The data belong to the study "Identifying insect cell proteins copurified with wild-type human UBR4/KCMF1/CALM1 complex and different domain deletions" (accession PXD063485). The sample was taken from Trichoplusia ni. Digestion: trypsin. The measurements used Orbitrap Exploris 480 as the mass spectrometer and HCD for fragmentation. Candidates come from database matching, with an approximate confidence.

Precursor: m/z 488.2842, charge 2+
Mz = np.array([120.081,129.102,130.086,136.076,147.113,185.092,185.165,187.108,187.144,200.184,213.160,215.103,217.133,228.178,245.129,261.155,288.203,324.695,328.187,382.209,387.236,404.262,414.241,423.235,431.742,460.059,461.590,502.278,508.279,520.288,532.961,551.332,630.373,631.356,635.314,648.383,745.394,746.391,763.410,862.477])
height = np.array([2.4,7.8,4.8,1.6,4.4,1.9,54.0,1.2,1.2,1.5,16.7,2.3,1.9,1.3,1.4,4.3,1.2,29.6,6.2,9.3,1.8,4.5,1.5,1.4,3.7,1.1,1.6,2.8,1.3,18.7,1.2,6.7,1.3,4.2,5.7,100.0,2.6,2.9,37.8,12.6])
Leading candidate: IVDPFTRK
Posterior probability: 99%
Close rivals: nothing close
Modifications: none; Elemental formula: C45H74N12O12; Share of listed intensity explained: 87%; Bonds covered: 6 of 7; Protein: Small ribosomal subunit protein eS1 (LOC113498677, A0A7E5W2S7); Protein positions: 21-28; Measured neutral mass: 974.554 Da; Residues whose order the peaks leave open: T6-R7
Explained peaks: 648.383 -> y5, 185.165 -> a2, 763.410 -> y6, 324.695 -> y5++, 213.160 -> b2, 862.477 -> y7, 382.209 -> y6++, 129.102 -> y1-H2O, 551.332 -> y4, 328.187 -> b3, 130.086 -> y1-NH3, 404.262 -> y3, 147.113 -> y1, 631.356 -> y5-NH3, 431.742 -> y7++, 502.278 -> internal PFTR, 745.394 -> y6-H2O, 120.081 -> immonium F, 215.103 -> internal VD, 217.133 -> internal PF-CO, 387.236 -> y3-NH3, 245.129 -> internal PF, 630.373 -> y5-H2O, 187.108 -> internal VD-CO